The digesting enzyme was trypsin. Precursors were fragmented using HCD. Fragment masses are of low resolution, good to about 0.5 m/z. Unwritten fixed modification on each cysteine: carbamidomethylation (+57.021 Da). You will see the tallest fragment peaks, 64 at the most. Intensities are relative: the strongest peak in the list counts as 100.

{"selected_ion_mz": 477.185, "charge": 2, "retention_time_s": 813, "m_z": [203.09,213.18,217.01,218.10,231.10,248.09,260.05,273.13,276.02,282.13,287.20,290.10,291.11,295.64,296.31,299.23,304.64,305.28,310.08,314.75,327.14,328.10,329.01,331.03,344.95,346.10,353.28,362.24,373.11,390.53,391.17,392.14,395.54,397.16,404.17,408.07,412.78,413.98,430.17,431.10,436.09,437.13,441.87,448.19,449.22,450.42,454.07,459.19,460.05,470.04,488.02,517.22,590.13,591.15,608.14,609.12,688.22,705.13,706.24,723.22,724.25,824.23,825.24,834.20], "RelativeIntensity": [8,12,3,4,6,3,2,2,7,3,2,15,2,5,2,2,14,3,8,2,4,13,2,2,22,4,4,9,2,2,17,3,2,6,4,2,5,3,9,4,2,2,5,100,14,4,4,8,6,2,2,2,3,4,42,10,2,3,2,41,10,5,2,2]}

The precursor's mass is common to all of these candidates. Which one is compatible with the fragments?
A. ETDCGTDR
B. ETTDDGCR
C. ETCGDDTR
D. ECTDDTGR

A, i.e. ETDCGTDR.

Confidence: very strong, 99%
Assigned peaks: 203.09 = a2, 213.18 = b2-18, 231.10 = b2, 273.13 = y2-17, 290.10 = y2, 304.64 = y5^2, 328.10 = b3-18, 346.10 = b3, 362.24 = y6^2, 373.11 = y3-18, 391.17 = y3, 392.14 = y3 M+1, 430.17 = y4-18, 448.19 = y4, 449.22 = y4 M+1, 590.13 = y5-18, 591.15 = y5-17, 608.14 = y5, 609.12 = y5 M+1, 705.13 = y6-18, 723.22 = y6, 724.25 = y6 M+1, 824.23 = y7, 825.24 = y7 M+1